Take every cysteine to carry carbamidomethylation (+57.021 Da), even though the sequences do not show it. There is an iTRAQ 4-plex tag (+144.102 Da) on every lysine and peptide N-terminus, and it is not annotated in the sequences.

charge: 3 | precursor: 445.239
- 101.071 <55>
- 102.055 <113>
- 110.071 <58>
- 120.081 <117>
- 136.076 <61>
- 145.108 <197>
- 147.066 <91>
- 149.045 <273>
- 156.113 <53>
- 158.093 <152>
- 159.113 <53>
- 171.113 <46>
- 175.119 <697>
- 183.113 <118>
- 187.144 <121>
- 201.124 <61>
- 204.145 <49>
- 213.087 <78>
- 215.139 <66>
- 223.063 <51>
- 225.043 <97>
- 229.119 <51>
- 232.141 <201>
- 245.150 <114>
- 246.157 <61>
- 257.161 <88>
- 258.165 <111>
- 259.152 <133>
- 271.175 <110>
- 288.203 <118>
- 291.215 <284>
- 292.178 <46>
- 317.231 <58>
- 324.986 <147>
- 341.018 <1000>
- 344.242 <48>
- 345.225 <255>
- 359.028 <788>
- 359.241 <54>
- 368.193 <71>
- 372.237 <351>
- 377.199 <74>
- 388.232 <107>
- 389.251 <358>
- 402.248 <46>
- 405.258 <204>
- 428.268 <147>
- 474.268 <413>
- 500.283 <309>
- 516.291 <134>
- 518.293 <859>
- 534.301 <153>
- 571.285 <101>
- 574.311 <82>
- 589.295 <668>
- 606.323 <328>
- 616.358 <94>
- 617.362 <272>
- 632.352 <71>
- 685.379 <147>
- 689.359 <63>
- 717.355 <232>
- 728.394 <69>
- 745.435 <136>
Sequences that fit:
* SLEDQVETLR: 99%
Mods: only the fixed ones; Share of listed intensity explained: 49%; Organism: Mus musculus; Order not fixed by the main ion series: none
Labelled peaks: 175.12 (y1), 288.20 (y2), 389.25 (y3), 518.29 (y4), 617.36 (y5), 368.19 (y9^3), 232.14 (b1), 345.23 (b2), 474.27 (b3), 589.30 (b4), 717.36 (b5), 158.09 (y1-17), 271.18 (y2-17), 500.28 (y4-18), 728.39 (y6-17), 571.29 (b4-18), 204.15 (a1), 317.23 (a2), 689.36 (a5), 187.14 (int. TL-28), 201.12 (int. VE-28), 215.14 (int. TL), 229.12 (int. VE), 101.07 (imm Q), 102.06 (imm E), 145.11 (cleaved tag)

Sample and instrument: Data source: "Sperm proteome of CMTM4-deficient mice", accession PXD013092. The sample analysed here came from Mus musculus. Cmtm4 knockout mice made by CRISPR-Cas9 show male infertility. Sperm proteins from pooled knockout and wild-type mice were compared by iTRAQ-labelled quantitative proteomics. Experimental condition: material: sperm; itraq mix: Cmtm4 knockout and wild type. The protease here was trypsin. Measurements were performed with Q Exactive as the instrument.